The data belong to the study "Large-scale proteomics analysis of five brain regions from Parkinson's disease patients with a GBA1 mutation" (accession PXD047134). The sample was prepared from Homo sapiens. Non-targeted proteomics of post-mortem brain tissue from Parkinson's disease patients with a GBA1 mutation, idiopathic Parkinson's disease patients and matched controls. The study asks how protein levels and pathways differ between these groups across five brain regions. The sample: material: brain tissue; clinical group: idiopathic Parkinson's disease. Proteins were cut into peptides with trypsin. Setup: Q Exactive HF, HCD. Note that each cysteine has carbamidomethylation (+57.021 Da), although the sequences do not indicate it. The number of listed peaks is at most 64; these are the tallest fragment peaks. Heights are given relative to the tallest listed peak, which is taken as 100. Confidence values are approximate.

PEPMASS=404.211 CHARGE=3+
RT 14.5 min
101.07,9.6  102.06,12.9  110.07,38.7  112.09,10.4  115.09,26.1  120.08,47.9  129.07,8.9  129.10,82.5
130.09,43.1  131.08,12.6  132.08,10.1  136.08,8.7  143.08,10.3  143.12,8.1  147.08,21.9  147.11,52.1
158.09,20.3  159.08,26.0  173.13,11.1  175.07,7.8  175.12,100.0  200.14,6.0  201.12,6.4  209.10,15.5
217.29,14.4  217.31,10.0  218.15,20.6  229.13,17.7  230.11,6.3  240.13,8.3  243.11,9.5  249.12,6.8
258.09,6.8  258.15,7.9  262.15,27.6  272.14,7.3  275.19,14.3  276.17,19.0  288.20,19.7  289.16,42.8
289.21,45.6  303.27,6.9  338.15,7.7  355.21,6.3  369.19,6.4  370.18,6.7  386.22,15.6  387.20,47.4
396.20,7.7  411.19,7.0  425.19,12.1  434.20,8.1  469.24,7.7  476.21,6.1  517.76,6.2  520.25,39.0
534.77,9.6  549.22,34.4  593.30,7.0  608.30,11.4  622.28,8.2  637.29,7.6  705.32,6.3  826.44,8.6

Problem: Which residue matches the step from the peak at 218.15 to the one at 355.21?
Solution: A residue mass of 137.06, that of histidine (H), matches the observed gap of 137.06.

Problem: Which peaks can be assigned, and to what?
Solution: imm(Q) 101.07, imm(H) 110.07, a_2 115.09, y_1-H2O 129.10, y_1-NH3 130.09, b_2 143.08, y_1 147.11, y_2-H2O 200.14, y_2-NH3 201.12, y_2 218.15, a_3 229.13, y_3 355.21, y_8-NH3++ 469.24, y_9++ 534.77, y_7 826.44

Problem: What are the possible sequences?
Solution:
1) AANQLDKDHAK (0.99)

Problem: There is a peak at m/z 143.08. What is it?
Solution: Ion: b_2. m/z: 143.08. Corresponds to the first 2 residues (AA), charge 1+.

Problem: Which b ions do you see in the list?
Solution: b2.

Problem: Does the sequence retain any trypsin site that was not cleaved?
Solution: 1; cleavage was missed after K7.